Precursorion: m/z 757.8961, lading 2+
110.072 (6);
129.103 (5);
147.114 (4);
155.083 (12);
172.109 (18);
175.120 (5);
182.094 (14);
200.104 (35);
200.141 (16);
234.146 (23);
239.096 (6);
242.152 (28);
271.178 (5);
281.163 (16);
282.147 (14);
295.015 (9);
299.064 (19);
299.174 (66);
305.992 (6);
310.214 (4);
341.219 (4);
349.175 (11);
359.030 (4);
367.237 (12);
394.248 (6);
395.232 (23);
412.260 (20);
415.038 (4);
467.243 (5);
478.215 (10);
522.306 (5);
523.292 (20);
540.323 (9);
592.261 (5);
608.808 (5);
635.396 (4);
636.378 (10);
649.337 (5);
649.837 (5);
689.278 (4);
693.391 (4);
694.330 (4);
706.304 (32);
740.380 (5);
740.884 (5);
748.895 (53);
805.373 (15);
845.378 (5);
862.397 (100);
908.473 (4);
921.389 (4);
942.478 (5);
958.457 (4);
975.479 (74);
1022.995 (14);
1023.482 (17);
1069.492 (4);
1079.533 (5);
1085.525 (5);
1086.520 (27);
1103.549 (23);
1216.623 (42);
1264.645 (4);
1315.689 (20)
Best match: QAVLQLGVNNEDSK
Estimated probability: 99%
Modified residues: none; Molecular formula: C63H107N19O24; Theoretical neutral mass: 1513.7736 Da; Matched intensity: 81%; Bond coverage: 12 of 13; From protein: COMM domain-containing protein 10 (COMMD10, Q9Y6G5); Species: Homo sapiens; Observed mass: 1513.778 Da
Identified fragments: 147.114 = y1 +K, 234.146 = y2 +S, 349.175 = y3 +D, 478.215 = y4 +E, 592.261 = y5 +N, 706.304 = y6 +N, 805.373 = y7 +V, 862.397 = y8 +G, 975.479 = y9 +L, 1103.549 = y10 +Q, 1216.623 = y11 +L, 1315.689 = y12 +V, 200.104 = b2 +QA, 299.174 = b3 +V, 412.260 = b4 +L, 540.323 = b5 +Q, 129.103 = y1-18, 689.278 = y6-17, 845.378 = y8-17, 958.457 = y9-17, 1085.525 = y10-18, 1086.520 = y10-17, 649.337 = y12-18^2, 649.837 = y12-17^2, 182.094 = b2-18, 281.163 = b3-18, 282.147 = b3-17, 394.248 = b4-18, 395.232 = b4-17, 522.306 = b5-18, 523.292 = b5-17, 635.396 = b6-18, 636.378 = b6-17, 693.391 = b7-17, 172.109 = a2, 271.178 = a3, 748.895 = precursor-18^2, 242.152 = internal-LQ, 341.219 = internal-VLQ

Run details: The material is from Homo sapiens. Fragmented by HCD.